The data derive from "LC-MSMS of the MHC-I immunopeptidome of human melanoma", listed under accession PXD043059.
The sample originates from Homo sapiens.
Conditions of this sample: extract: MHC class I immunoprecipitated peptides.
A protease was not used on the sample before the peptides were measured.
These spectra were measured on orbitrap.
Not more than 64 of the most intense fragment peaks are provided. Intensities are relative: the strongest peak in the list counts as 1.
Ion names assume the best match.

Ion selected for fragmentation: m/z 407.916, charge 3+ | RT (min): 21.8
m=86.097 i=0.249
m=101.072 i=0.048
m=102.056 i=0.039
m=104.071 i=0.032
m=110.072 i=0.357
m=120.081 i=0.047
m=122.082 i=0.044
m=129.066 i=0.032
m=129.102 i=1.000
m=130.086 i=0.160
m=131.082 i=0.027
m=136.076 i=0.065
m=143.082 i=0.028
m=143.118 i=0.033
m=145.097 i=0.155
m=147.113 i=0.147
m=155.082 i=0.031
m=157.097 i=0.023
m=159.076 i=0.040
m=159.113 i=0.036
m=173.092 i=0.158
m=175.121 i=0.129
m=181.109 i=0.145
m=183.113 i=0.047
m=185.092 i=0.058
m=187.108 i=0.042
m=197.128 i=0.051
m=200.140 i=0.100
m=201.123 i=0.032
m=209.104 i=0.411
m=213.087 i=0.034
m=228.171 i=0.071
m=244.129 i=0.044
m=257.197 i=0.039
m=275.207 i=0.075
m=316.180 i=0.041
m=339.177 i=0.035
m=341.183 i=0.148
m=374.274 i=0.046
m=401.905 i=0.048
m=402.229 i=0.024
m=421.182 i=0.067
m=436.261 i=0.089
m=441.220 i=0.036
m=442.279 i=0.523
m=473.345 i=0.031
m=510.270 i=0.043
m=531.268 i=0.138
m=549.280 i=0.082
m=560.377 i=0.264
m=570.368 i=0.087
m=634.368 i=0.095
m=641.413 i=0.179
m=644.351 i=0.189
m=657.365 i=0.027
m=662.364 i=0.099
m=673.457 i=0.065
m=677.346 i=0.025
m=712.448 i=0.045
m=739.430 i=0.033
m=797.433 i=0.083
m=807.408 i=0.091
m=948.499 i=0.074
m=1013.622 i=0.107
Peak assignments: 147.113 -> y1, 275.207 -> y2, 374.274 -> y3, 473.345 -> y4, 560.377 -> y5, 673.457 -> y6, 1013.622 -> y9, 209.104 -> b2, 421.182 -> b4, 549.280 -> b5, 662.364 -> b6, 129.102 -> y1-H2O, 130.086 -> y1-NH3, 257.197 -> y2-H2O, 531.268 -> b5-H2O, 644.351 -> b6-H2O, 181.109 -> a2, 634.368 -> a6, 341.183 -> PDK internal, 86.097 -> immonium L/I, 110.072 -> immonium H
Ranked matches:
* HAPDKLSVVKK, 0.99
Mods: none; Explained intensity: 57%; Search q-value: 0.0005; Organism: Homo sapiens; Precursor neutral mass: 1220.726 Da; Residues the ladder does not order: H1-A2, P3-D4